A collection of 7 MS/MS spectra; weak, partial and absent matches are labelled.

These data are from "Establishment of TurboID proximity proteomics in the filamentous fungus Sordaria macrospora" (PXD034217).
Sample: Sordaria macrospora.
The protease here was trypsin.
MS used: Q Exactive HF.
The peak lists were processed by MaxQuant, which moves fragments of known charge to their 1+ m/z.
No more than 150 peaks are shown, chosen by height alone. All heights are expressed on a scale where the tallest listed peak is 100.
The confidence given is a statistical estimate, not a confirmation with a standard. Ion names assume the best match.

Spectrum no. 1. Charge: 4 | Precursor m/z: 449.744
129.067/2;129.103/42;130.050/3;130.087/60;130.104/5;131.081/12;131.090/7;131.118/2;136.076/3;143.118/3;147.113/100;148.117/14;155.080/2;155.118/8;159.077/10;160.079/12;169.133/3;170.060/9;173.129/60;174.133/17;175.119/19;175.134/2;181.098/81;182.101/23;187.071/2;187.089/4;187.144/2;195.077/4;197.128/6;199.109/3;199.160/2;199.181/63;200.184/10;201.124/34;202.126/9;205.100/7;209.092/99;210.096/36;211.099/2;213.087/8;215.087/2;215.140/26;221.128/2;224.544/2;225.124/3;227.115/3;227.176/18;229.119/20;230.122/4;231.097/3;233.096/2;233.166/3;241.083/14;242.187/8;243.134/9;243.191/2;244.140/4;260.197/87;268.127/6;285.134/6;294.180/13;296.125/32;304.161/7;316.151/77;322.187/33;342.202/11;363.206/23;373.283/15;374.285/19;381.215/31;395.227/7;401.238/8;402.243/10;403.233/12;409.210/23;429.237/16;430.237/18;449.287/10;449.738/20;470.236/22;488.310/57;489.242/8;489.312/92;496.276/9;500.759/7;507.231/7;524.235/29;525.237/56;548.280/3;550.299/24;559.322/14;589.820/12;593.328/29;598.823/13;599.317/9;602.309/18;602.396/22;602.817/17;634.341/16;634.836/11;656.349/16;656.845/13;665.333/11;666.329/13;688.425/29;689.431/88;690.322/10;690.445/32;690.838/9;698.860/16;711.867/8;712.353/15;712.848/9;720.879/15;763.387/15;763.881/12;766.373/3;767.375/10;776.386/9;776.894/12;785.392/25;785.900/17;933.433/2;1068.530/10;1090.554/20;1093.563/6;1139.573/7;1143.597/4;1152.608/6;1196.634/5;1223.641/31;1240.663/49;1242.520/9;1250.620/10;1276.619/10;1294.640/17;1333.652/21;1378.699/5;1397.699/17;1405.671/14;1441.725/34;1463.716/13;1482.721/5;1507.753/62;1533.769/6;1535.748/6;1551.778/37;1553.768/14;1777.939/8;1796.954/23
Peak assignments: no ion series assigned
Call: unassigned
Observed mass: 1794.947 Da

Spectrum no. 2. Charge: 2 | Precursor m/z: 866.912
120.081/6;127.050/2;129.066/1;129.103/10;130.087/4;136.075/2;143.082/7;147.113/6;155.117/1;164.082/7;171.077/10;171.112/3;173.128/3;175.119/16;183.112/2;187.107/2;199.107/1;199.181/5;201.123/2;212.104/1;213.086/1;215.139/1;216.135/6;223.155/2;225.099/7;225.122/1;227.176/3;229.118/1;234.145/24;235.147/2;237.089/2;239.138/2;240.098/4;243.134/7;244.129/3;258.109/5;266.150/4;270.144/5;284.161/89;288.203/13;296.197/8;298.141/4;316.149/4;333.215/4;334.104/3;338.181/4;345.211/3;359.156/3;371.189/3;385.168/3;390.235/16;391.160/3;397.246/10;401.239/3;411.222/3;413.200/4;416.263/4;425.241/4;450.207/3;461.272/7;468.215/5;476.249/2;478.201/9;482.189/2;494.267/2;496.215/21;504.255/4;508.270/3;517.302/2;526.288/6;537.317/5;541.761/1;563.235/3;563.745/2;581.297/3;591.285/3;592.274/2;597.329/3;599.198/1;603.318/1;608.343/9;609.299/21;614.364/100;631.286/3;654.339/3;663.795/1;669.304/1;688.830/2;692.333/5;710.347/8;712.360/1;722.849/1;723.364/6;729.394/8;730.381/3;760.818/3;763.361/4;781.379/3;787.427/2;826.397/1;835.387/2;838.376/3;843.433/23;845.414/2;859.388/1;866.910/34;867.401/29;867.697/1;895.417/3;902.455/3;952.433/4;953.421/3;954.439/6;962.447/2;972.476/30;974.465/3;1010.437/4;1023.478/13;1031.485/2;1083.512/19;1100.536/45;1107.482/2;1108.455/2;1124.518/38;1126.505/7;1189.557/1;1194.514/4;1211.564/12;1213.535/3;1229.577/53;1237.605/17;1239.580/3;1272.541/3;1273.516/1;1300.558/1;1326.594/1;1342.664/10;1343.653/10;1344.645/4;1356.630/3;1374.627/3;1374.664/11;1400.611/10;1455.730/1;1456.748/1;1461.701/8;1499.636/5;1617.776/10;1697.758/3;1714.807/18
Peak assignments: 147.113 = y1 +K, 234.145 = y2 +S, 333.215 = y3 +V, 390.235 = y4 +G, 461.272 = y5 +A, 608.343 = y6 +F, 723.364 = y7 +D, 952.433 = y9 +ND, 1023.478 = y10 +A, 1124.518 = y11 +T, 1237.605 = y12 +L, 1374.664 = y13 +H, 1461.701 = y14 +S, 1617.776 = y16 +GV, 359.156 = b4, 496.215 = b5 +H, 609.299 = b6 +L, 710.347 = b7 +T, 781.379 = b8 +A, 895.417 = b9 +N, 1010.437 = b10 +D, 563.235 = b11²⁺ +D, 1272.541 = b12 +F, 1400.611 = b14 +AG, 129.103 = y1-H2O, 130.087 = y1-NH3, 216.135 = y2-H2O, 468.215 = y9-NH3²⁺, 1356.630 = y13-H2O, 722.849 = y14-NH3²⁺, 478.201 = b5-H2O, 591.285 = b6-H2O, 592.274 = b6-NH3, 692.333 = b7-H2O, 763.361 = b8-H2O, 1107.482 = b11-H2O, 1108.455 = b11-NH3, 663.795 = b13-NH3²⁺, 244.129 = a3, 866.910 = parent²⁺, 338.181 = internal-SHL, 391.160 = internal-DFAG, 120.081 = immonium F, 235.147 = y2 iso1
Call: N[Deamidated]GVSHLTANDDFAGVSK, high
Calculated mass: 1731.8064 Da
Backbone bonds with an ion: 15 of 16
Observed mass: 1731.809 Da

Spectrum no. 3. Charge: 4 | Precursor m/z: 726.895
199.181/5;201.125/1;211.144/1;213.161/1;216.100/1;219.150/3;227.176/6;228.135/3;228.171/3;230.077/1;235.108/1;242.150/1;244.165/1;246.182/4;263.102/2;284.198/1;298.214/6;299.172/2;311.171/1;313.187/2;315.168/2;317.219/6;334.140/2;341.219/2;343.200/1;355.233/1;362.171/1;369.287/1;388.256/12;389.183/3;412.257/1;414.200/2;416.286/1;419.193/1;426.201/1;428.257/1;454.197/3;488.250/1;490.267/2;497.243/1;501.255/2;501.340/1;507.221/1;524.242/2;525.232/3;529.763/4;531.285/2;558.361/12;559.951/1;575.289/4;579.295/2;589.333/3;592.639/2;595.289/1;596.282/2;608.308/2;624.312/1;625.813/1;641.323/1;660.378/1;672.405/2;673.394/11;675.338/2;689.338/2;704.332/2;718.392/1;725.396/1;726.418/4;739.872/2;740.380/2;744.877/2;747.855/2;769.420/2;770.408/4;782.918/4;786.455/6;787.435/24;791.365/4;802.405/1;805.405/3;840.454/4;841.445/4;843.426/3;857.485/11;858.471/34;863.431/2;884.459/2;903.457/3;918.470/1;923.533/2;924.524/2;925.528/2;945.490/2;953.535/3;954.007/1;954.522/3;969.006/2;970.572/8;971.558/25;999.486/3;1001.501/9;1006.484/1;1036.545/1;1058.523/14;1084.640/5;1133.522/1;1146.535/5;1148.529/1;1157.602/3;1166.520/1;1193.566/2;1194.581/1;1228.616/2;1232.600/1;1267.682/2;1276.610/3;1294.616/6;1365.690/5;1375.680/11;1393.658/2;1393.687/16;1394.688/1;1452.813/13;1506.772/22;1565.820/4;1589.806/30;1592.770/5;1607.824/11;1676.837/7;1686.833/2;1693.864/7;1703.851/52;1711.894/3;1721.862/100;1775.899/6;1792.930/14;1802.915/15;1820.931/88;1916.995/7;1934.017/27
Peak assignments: 246.182 = y2 +VK, 317.219 = y3 +A, 388.256 = y4 +A, 501.340 = y5 +I, 558.361 = y6 +G, 673.394 = y7 +N[Deamidated], 787.435 = y8 +N, 858.471 = y9 +A, 971.558 = y10 +I, 1084.640 = y11 +L, 953.535 = y19²⁺, 228.171 = b2 +VK, 343.200 = b3 +D, 490.267 = b4 +F, 589.333 = b5 +V, 660.378 = b6 +A, 884.459 = b8 +SH, 999.486 = b9 +D, 1193.566 = b11 +GH, 1294.616 = b12 +T, 1393.687 = b13 +V, 1506.772 = b14 +I, 1607.824 = b15 +T, 1721.862 = b16 +N, 1820.931 = b17 +V, 1934.017 = b18 +L, 770.408 = y8-NH3, 841.445 = y9-NH3, 954.522 = y10-NH3, 211.144 = b2-NH3, 1276.610 = b12-H2O, 1375.680 = b13-H2O, 744.877 = b14-H2O²⁺, 1589.806 = b15-H2O, 1703.851 = b16-H2O, 1802.915 = b17-H2O, 1916.995 = b18-NH3, 1365.690 = a13, 1693.864 = a16, 1792.930 = a17, 199.181 = internal-LI-CO, 201.125 = internal-TV, 213.161 = internal-VI, 216.100 = internal-TN, 227.176 = internal-LI, 230.077 = internal-NN[Deamidated], 235.108 = internal-DF-CO, 242.150 = internal-GIA, 263.102 = internal-DF, 298.214 = internal-LIA, 299.172 = internal-IAN, 313.187 = internal-GIAA, 315.168 = internal-TNV, 355.233 = internal-IAAV, 362.171 = internal-DFV, 412.257 = internal-LIAN, 414.200 = internal-IANN[Deamidated], 1394.688 = b13 iso1
Call: VKDFVASHDGHTVITNVLIANN[Deamidated]GIAAVK, fairly high
Calculated mass: 2903.5505 Da
Backbone bonds with an ion: 23 of 27
Observed mass: 2903.551 Da

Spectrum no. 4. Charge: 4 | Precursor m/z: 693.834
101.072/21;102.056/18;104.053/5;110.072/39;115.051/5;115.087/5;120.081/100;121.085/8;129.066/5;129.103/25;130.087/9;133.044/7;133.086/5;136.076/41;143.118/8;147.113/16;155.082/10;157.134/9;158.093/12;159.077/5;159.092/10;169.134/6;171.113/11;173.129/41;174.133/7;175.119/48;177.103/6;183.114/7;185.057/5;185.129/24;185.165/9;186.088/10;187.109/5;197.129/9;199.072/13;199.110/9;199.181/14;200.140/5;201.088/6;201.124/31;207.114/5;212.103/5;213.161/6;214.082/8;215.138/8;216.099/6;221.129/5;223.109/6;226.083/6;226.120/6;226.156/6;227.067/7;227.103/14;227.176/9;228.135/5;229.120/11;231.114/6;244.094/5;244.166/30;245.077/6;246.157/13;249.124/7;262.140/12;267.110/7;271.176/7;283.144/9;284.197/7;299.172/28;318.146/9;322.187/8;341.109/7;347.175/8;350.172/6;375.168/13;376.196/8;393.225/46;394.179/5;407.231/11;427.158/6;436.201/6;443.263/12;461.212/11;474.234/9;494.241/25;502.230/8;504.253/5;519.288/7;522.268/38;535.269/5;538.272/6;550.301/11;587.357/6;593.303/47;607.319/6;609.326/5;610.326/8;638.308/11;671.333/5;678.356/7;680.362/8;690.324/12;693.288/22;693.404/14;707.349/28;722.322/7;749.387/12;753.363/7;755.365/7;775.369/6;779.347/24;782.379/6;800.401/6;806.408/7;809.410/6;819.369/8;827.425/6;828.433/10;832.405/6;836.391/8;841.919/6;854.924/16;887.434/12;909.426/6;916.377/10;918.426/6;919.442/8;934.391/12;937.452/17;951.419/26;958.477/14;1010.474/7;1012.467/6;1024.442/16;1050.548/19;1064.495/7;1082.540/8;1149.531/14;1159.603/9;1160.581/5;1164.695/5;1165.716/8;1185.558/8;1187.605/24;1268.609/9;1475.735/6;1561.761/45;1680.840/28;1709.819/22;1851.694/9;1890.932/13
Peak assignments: 175.119 = y1 +R, 246.157 = y2 +A, 393.225 = y3 +F, 522.268 = y4 +E, 593.303 = y5 +A, 707.349 = y6 +N, 836.391 = y7 +E, 951.419 = y8 +S[Formyl], 1064.495 = y9 +L, 1268.609 = y11 +GF, 185.129 = b2 +IA, 284.197 = b3 +V, 550.301 = b5 +EH, 607.319 = b6 +G, 678.356 = b7 +A, 806.408 = b8 +Q, 937.452 = b9 +M, 1050.548 = b10 +I, 1187.605 = b11 +H, 671.333 = b13²⁺ +PG, 1561.761 = b15 +YG, 854.924 = b16²⁺ +F, 158.093 = y1-NH3, 376.196 = y3-NH3, 504.253 = y4-H2O, 690.324 = y6-NH3, 819.369 = y7-NH3, 934.391 = y8-NH3, 909.426 = y16-H2O²⁺, 919.442 = b9-H2O, 157.134 = a2, 1159.603 = a11, 129.066 = internal-GA, 143.118 = internal-AV-CO, 155.082 = internal-PG, 171.113 = internal-AV, 186.088 = internal-NA, 201.088 = internal-AE, 201.124 = internal-VE-CO, 216.099 = internal-EN-CO, 226.083 = internal-EN-H2O, 227.067 = internal-S[Formyl]E-H2O, 229.120 = internal-VE, 244.094 = internal-EN, 245.077 = internal-S[Formyl]E, 267.110 = internal-EH, 318.146 = internal-PGY, 375.168 = internal-PGYG, 101.072 = immonium Q, 102.056 = immonium E, 104.053 = immonium M, 110.072 = immonium H, 120.081 = immonium F, 136.076 = immonium Y, 121.085 = immonium F iso1
Call: IAVEHGAQMIHPGYGFLS[Formyl]ENAEFAR, fairly high
Calculated mass: 2771.3126 Da
Backbone bonds with an ion: 21 of 24
Observed mass: 2771.307 Da

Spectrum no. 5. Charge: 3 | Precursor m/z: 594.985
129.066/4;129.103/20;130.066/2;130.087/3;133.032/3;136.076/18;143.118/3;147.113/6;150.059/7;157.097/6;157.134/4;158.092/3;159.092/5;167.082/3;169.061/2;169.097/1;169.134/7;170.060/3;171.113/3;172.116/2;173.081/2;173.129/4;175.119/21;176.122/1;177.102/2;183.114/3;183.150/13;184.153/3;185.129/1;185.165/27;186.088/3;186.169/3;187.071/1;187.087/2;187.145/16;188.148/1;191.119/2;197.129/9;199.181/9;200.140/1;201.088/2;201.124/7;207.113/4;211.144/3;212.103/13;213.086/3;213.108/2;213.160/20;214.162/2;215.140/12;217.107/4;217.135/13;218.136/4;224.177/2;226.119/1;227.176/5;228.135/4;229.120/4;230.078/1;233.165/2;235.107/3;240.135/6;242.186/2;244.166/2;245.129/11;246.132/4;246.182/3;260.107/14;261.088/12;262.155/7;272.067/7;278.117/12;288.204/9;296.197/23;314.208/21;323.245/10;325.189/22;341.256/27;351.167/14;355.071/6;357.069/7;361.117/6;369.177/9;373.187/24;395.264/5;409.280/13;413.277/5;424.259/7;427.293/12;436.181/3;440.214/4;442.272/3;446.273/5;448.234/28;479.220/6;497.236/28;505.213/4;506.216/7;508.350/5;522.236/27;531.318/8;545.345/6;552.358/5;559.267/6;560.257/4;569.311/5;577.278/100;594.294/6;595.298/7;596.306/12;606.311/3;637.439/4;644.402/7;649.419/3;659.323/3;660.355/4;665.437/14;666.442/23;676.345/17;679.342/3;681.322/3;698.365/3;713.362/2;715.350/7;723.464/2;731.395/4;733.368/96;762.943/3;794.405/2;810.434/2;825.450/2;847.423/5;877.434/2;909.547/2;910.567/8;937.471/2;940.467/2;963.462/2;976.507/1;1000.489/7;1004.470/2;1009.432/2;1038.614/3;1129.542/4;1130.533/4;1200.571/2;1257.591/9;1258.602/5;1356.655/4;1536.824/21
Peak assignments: 175.119 = y1 +R, 288.204 = y2 +L, 448.234 = y3 +C[Carbamidomethyl], 577.278 = y4 +E, 676.345 = y5 +V, 733.368 = y6 +G, 1000.489 = y9 +D[Dehydrated]GL, 1129.542 = y10 +E, 1200.571 = y11 +A, 1257.591 = y12 +G, 1356.655 = y13 +V, 213.160 = b2 +IV, 314.208 = b3 +T, 427.293 = b4 +I, 158.092 = y1-NH3, 559.267 = y4-H2O, 659.323 = y5-NH3, 296.197 = b3-H2O, 409.280 = b4-H2O, 508.350 = b5-H2O, 185.165 = a2, 129.066 = internal-GA, 129.103 = internal-VG-CO, 143.118 = internal-GL-CO, 157.097 = internal-VG, 171.113 = internal-GL, 173.129 = internal-VT-CO, 183.114 = internal-VT-H2O, 187.145 = internal-TI-CO, 197.129 = internal-TI-H2O, 201.088 = internal-AE, 201.124 = internal-VT, 215.140 = internal-TI, 228.135 = internal-VGA, 229.120 = internal-VE, 413.277 = internal-VTIV, 176.122 = y1 iso1, 186.169 = a2 iso1, 188.148 = internal-TI-CO iso1, 214.162 = b2 iso1, 1258.602 = y12 iso1
Call: IVTIVGAED[Dehydrated]GLGVEC[Carbamidomethyl]LR, fairly high
Calculated mass: 1781.9346 Da
Backbone bonds with an ion: 13 of 16
Observed mass: 1781.933 Da

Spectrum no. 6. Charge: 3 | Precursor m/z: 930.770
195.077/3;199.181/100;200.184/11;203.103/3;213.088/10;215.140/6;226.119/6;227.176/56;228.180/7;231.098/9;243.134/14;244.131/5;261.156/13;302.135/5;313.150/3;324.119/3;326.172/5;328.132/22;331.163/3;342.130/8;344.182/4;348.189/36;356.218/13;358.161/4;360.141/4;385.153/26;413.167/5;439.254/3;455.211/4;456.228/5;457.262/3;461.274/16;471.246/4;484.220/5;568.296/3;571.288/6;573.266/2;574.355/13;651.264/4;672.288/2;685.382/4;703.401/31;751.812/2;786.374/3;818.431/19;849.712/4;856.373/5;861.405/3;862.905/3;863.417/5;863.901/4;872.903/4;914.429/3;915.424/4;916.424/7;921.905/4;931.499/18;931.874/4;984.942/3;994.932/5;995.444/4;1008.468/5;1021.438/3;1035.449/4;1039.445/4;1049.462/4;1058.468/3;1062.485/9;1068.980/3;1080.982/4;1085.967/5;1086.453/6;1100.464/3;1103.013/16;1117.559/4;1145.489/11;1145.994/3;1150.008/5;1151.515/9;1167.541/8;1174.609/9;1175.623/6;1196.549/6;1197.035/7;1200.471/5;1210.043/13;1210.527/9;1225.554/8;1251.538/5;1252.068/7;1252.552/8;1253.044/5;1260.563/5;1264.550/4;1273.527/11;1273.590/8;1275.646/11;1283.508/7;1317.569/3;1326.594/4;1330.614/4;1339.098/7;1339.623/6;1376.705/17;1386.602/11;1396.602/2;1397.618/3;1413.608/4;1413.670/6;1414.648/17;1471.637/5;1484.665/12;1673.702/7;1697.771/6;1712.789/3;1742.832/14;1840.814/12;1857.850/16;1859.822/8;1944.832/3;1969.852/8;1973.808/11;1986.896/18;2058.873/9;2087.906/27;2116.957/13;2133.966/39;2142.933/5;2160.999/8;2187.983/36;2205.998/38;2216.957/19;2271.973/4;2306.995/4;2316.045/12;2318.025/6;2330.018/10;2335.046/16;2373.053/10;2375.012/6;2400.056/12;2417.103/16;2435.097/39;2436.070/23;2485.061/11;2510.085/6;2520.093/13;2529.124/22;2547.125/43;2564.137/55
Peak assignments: 261.156 = y2 +NK, 348.189 = y3 +S, 461.274 = y4 +I, 574.355 = y5 +L, 703.401 = y6 +E, 818.431 = y7 +D, 1174.609 = y10 +GWL, 1275.646 = y11 +T, 1376.705 = y12 +T, 1857.850 = y16, 1986.896 = y17 +E, 2133.966 = y18 +F, 1103.013 = y19²⁺ +A, 1167.541 = y20²⁺ +E, 2435.097 = y21 +T, 2564.137 = y22 +E, 1339.098 = y23²⁺ +L, 227.176 = b2 +LL, 356.218 = b3 +E, 457.262 = b4 +T, 1200.471 = b10, 1673.702 = b15, 1859.822 = b16 +W, 2087.906 = b18 +LD, 2216.957 = b19 +E, 2330.018 = b20 +L, 244.131 = y2-NH3, 331.163 = y3-NH3, 685.382 = y6-H2O, 1840.814 = y16-NH3, 1969.852 = y17-NH3, 984.942 = y17-H2O²⁺, 2116.957 = y18-NH3, 1058.468 = y18-H2O²⁺, 2187.983 = y19-NH3, 2316.045 = y20-H2O, 2417.103 = y21-H2O, 2547.125 = y22-NH3, 1330.614 = y23-NH3²⁺, 439.254 = b4-H2O, 568.296 = b5-H2O, 1283.508 = b11-H2O, 1396.602 = b12-H2O, 199.181 = a2, 203.103 = internal-TT, 213.088 = internal-ET-H2O, 215.140 = internal-TI, 231.098 = internal-ET, 243.134 = internal-LE, 302.135 = internal-TEA, 326.172 = internal-LET-H2O, 342.130 = internal-ETE-H2O, 344.182 = internal-LET, 358.161 = internal-LDE, 360.141 = internal-ETE, 471.246 = internal-LDEL, 200.184 = a2 iso1, 228.180 = b2 iso1
Call: LLETEAFEDNTITTGWLDELISNK and a calcium ion in place of two protons (+37.947 Da), position not fixed by the fragments, fairly high
Observed mass: 2789.288 Da

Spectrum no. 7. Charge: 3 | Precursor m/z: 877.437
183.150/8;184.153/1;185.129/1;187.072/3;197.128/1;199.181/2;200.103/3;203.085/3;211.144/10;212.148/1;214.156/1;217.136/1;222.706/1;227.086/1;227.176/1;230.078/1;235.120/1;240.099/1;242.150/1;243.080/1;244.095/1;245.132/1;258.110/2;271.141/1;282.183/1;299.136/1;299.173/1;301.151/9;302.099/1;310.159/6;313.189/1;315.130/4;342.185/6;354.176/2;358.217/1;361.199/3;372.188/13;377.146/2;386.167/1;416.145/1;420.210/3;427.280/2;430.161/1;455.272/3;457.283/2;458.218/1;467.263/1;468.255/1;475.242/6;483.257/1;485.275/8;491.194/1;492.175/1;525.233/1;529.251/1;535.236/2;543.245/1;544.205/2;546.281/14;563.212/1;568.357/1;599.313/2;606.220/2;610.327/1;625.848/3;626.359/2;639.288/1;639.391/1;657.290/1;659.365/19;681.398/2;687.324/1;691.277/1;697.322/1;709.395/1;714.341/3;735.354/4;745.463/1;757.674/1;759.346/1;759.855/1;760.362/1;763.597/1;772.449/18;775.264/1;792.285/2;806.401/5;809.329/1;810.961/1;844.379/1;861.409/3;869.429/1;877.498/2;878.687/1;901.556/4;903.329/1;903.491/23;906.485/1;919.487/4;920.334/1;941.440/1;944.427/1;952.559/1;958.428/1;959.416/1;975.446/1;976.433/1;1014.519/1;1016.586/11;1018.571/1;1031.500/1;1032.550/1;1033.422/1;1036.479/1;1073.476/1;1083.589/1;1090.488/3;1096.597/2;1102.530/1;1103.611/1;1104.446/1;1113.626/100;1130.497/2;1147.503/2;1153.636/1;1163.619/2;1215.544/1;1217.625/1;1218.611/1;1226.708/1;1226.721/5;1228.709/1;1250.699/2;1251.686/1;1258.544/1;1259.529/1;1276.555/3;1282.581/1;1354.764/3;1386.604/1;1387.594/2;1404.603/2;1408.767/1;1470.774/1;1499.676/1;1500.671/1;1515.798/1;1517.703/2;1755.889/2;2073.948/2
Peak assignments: 361.199 = y2 +WR, 475.242 = y3 +N, 546.281 = y4 +A, 659.365 = y5 +L, 772.449 = y6 +I, 903.491 = y7 +M, 1016.586 = y8 +L, 1113.626 = y9 +P, 1226.721 = y10 +L, 1354.764 = y11 +Q, 301.151 = b3 +TAQ, 372.188 = b4 +A, 485.275 = b5 +I, 599.313 = b6 +N, 714.341 = b7 +D, 861.409 = b8 +F, 975.446 = b9 +N, 1090.488 = b10 +N[Deamidated], 1147.503 = b11 +G, 1276.555 = b12 +E, 1404.603 = b13 +Q, 1517.703 = b14 +L, 458.218 = y3-NH3, 529.251 = y4-NH3, 1096.597 = y9-NH3, 354.176 = b4-H2O, 467.263 = b5-H2O, 468.255 = b5-NH3, 697.322 = b7-NH3, 844.379 = b8-NH3, 958.428 = b9-NH3, 1073.476 = b10-NH3, 1130.497 = b11-NH3, 1258.544 = b12-H2O, 1259.529 = b12-NH3, 1386.604 = b13-H2O, 1387.594 = b13-NH3, 1499.676 = b14-H2O, 1500.671 = b14-NH3, 183.150 = internal-LP-CO, 185.129 = internal-AI, 187.072 = internal-GE, 199.181 = internal-IL-CO, 200.103 = internal-AQ, 211.144 = internal-LP, 214.156 = internal-QL-CO, 217.136 = internal-LM-CO, 227.176 = internal-IL, 230.078 = internal-ND, 240.099 = internal-EQ-H2O, 242.150 = internal-QL, 245.132 = internal-LM, 258.110 = internal-EQ, 271.141 = internal-AQA, 299.173 = internal-AIN, 302.099 = internal-N[Deamidated]GE, 313.189 = internal-QAI, 315.130 = internal-GEQ, 342.185 = internal-PLM, 358.217 = internal-LMI, 377.146 = internal-NDF, 416.145 = internal-NN[Deamidated]GE, 430.161 = internal-N[Deamidated]GEQ, 455.272 = internal-LPLM, 492.175 = internal-DFNN[Deamidated], 568.357 = internal-PLMIL, 639.391 = internal-PLMILA, 184.153 = internal-LP-CO iso1, 212.148 = internal-LP iso1
Call: TAQAINDFNN[Deamidated]GEQLPLMILANWR, medium; or TAQAINDFN[Deamidated]NGEQLPLMILANWR, very low
Observed mass: 2629.289 Da